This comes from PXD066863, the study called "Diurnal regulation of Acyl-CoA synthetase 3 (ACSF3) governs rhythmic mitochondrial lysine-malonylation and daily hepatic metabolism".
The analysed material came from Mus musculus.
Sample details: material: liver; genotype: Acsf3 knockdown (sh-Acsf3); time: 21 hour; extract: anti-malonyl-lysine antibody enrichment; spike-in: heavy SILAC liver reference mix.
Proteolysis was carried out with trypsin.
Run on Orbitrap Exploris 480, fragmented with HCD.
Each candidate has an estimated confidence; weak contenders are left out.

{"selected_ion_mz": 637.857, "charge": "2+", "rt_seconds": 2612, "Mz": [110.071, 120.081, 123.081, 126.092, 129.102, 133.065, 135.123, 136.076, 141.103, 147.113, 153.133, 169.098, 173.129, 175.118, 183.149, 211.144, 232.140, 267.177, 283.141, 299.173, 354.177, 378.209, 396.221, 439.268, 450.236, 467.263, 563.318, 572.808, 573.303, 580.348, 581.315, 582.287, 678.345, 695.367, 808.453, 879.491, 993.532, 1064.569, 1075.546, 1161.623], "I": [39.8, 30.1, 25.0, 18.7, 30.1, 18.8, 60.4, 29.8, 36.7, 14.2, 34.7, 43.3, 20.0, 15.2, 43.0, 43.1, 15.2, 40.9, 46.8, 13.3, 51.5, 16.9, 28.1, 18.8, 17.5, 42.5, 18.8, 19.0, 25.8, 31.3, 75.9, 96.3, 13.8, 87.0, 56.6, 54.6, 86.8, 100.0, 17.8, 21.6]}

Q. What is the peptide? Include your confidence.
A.
  LPANALLGEENK(+6) - firm, 99%

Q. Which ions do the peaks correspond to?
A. 153.133 y1+ +K(+6) | 267.177 y2+ +N | 582.287 y5+ +GEE | 695.367 y6+ +L | 808.453 y7+ +L | 993.532 y9+ +NA | 1064.569 y10+ +A | 1161.623 y11+ +P | 581.315 y11++ | 211.144 b2+ +LP | 396.221 b4+ +AN | 467.263 b5+ +A | 580.348 b6+ +L | 879.491 b9+ +LGE | 135.123 y1-H2O+ | 378.209 y3-H2O+ | 678.345 y6-NH3+ | 450.236 b5-NH3+ | 563.318 b6-NH3+ | 183.149 a2+ | 439.268 a5+ | 141.103 PA-CO internal | 169.098 PA internal | 283.141 PAN internal | 299.173 NAL internal | 354.177 PANA internal